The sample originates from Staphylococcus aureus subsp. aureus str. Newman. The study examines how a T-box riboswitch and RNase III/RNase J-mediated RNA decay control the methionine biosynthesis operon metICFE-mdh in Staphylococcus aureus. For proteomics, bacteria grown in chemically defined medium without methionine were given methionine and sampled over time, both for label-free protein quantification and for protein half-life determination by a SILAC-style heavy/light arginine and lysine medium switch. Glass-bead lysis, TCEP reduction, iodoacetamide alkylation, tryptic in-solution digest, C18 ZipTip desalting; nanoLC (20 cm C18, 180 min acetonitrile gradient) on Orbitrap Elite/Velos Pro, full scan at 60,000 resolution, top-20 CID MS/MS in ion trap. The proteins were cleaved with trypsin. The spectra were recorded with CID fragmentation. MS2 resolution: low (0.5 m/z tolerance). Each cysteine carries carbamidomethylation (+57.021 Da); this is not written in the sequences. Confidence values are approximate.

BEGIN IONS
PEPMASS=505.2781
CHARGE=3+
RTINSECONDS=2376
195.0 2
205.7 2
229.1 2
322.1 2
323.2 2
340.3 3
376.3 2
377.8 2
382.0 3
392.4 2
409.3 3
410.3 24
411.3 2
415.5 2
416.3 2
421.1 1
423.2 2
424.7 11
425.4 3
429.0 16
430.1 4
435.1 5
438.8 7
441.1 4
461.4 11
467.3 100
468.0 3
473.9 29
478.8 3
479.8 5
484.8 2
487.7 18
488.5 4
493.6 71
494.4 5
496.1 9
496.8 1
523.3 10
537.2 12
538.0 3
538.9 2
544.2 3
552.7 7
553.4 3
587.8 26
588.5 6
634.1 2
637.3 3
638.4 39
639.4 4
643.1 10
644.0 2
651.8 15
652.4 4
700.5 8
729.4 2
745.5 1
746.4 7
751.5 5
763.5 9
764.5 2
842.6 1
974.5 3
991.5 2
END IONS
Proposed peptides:
* NPQTGK[+8.0142]EIDIPASK[+8.0142] (0.99)
Calculated monoisotopic mass: 1512.8119 Da | Precursor mass error: +0.4 ppm | Matched intensity: 54% | Backbone bonds with an ion: 8 of 13 | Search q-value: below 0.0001 | Precursor neutral mass: 1512.812 Da
Marked peaks:
- y4, 410.3
- y4 2+, 205.7
- y5, 523.3
- y6, 638.4
- y7, 751.5
- y10 2+, 537.2
- y11 2+, 587.8
- y12 2+, 651.8
- y13 2+, 700.5
- y13 3+, 467.3
- b3, 340.3
- b7, 763.5
- b8 2+, 438.8
- b9, 991.5
- b9 2+, 496.1
- y12-H2O 2+, 643.1
- b3-NH3, 323.2
- b7-NH3, 746.4
- b9-NH3, 974.5
- y4 isotope, 411.3
- y6 isotope, 639.4
- b7 isotope, 764.5